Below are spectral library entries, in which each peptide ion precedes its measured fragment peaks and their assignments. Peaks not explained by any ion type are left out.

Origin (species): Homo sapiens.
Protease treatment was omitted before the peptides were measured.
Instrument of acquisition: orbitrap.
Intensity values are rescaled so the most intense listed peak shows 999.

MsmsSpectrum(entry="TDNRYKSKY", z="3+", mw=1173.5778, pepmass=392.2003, peaks={1174.591: (999, "prec"), 993.510: (199, "b8"), 958.510: (915, "y7"), 778.384: (119, "b6"), 562.311: (281, "int NRYK"), 549.242: (37, "int DNRY"), 537.271: (744, "y8^2"), 528.758: (165, "y8-NH3^2"), 528.264: (39, "y8-H2O^2"), 525.306: (47, "y4"), 487.227: (50, "b4"), 471.244: (138, "y7-NH3^2"), 470.753: (43, "y7-H2O^2"), 397.206: (122, "y3"), 320.175: (104, "y7^3"), 310.174: (141, "y2"), 217.081: (111, "b2"), 199.071: (34, "b2-H2O"), 189.086: (134, "a2"), 182.081: (206, "y1"), 136.076: (936, "Imm-Y"), 84.082: (370, "Imm-K-NH3")})
Certainty: 99%

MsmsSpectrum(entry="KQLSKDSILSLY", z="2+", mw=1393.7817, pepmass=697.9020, peaks={1100.643: (443, "b10"), 1082.617: (197, "b10-H2O"), 1013.604: (524, "b9"), 900.517: (324, "b8"), 882.510: (89, "b8-H2O"), 787.427: (70, "b7"), 585.377: (53, "b5"), 457.275: (109, "b4"), 370.247: (166, "b3"), 353.221: (44, "b3-NH3"), 295.167: (447, "y2"), 257.162: (75, "b2"), 242.150: (52, "int QL"), 240.135: (258, "b2-NH3"), 239.152: (161, "b2-H2O"), 201.124: (742, "int LS"), 182.081: (958, "y1"), 173.129: (625, "int LS-CO"), 136.076: (999, "Imm-Y"), 101.108: (41, "a1"), 101.072: (120, "Imm-Q")})
Certainty: 99%

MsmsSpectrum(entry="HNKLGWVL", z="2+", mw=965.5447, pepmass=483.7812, peaks={966.551: (232, "prec"), 736.390: (383, "b6"), 550.316: (67, "b5"), 493.288: (63, "b4"), 475.280: (98, "b4-H2O"), 418.232: (146, "b7^2"), 252.110: (245, "b2"), 231.171: (194, "y2"), 159.092: (253, "Imm-W"), 132.102: (468, "y1"), 110.072: (999, "Imm-H"), 87.056: (175, "Imm-N"), 86.097: (993, "Imm-L/I"), 84.081: (161, "Imm-K-NH3"), 72.082: (711, "Imm-V")})
Certainty: 99%